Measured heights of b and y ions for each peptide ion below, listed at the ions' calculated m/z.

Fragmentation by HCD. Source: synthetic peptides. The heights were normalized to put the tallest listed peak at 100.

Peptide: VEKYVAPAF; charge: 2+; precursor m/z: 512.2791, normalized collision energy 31
166.086	100	y1
229.118	20	b2
237.123	18	y2
334.176	91	y3
345.695	3	b6^2+
357.213	10	b3
394.221	20	b7^2+
405.213	26	y4
520.277	16	b4
619.345	18	b5
690.382	59	b6
795.440	21	y7
858.472	26	b8
924.483	10	y8

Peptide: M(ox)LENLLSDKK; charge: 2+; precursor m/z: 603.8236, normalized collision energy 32
147.113	34	y1
261.127	74	b2
275.208	84	y2
390.169	46	b3
390.235	19	y3
409.243	1	y7^2+
473.764	7	y8^2+
477.267	65	y4
504.212	16	b4
530.306	7	y9^2+
590.351	54	y5
617.296	32	b5
703.435	26	y6
730.380	7	b6
817.478	66	y7
932.439	4	b8
946.520	100	y8
1059.604	22	y9

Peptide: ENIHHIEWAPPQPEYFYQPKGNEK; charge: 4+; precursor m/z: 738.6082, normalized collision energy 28
147.113	4	y1
244.093	4	b2
336.687	6	y6^2+
357.177	2	b3
372.693	2	b6^2+
437.214	5	b7^2+
447.220	8	y4
482.248	2	y8^2+
494.236	5	b4
500.577	4	y12^3+
517.256	3	b13^3+
530.254	13	b8^2+
543.263	2	y13^3+
555.783	3	y9^2+
565.773	22	b9^2+
575.315	2	y5
575.614	4	y14^3+
607.965	100	y15^3+
614.299	13	b10^2+
631.295	12	b5
637.314	9	y10^2+
662.825	1	b11^2+
672.367	35	y6
726.855	3	b12^2+
744.379	12	b6
750.362	43	y12^2+
774.379	5	y19^3+
775.381	3	b13^2+
800.426	3	y7
814.391	2	y13^2+
839.902	2	b14^2+
862.918	20	y14^2+
873.421	17	b7
903.447	4	y22^3+
911.444	52	y15^2+
921.434	1	b15^2+
946.963	1	y16^2+
963.489	8	y8
1059.501	9	b8
1104.523	1	y18^2+
1110.558	5	y9
1130.538	37	b9
1273.621	5	y10
1499.717	12	y12

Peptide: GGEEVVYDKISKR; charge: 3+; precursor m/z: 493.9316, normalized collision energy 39
115.050	57	b2
175.119	86	y1
244.093	31	b3
252.169	3	y4^2+
303.214	12	y2
316.216	33	y5^2+
373.135	13	b4
373.730	35	y6^2+
390.246	85	y3
455.261	100	y7^2+
472.204	3	b5
503.330	85	y4
504.795	73	y8^2+
554.330	24	y9^2+
618.851	13	y10^2+
631.425	79	y5
683.372	2	y11^2+
746.452	82	y6
909.515	85	y7
1008.584	29	y8
1107.652	2	y9

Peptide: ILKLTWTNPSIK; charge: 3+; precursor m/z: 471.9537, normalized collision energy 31
147.113	28	y1
222.644	18	y4^2+
227.175	20	b2
260.197	14	y2
330.190	2	y6^2+
347.229	13	y3
355.270	10	b3
378.244	4	b6^2+
423.229	2	y7^2+
444.282	100	y4
468.354	7	b4
558.325	34	y5
569.402	11	b5
577.832	3	b10^2+
594.343	39	y10^2+
634.374	7	b11^2+
650.885	40	y11^2+
659.372	45	y6
755.481	7	b6
845.452	14	y7
856.529	3	b7
946.499	21	y8
970.572	2	b8
1059.583	23	y9

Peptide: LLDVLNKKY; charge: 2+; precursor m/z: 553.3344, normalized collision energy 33
182.081	34	y1
227.175	41	b2
310.176	23	y2
342.202	54	b3
382.737	9	y6^2+
438.271	23	y3
440.250	24	y7^2+
441.271	11	b4
462.797	3	b8^2+
496.792	35	y8^2+
552.314	29	y4
665.398	39	y5
764.466	26	y6
879.493	100	y7
992.578	20	y8

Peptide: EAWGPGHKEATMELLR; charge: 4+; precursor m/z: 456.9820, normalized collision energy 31
175.119	48	y1
201.087	7	b2
201.147	6	y3^2+
288.203	64	y2
331.189	2	y5^2+
401.287	99	y3
444.188	2	b4
461.247	12	y12^3+
480.254	7	y13^3+
530.330	100	y4
542.280	2	y14^3+
614.329	4	y10^2+
642.840	3	y11^2+
661.370	29	y5
691.366	9	y12^2+
719.877	13	y13^2+
762.418	10	y6
833.455	7	y7
962.498	6	y8

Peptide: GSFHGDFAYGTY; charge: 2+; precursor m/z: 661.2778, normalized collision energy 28
182.081	79	y1
283.129	42	y2
340.150	12	y3
410.175	3	b8^2+
429.188	12	b4
486.210	6	b5
503.214	7	y4
520.217	5	b10^2+
570.741	10	b11^2+
601.237	13	b6
748.305	23	b7
819.342	100	b8
982.405	82	b9
1039.427	68	b10
1140.474	27	b11

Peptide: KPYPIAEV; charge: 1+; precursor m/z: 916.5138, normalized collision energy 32
226.155	18	b2
318.166	13	y3
389.218	76	b3
486.271	10	b4
528.303	100	y5
599.355	30	b5
670.392	33	b6
691.366	33	y6
788.419	24	y7
799.435	34	b7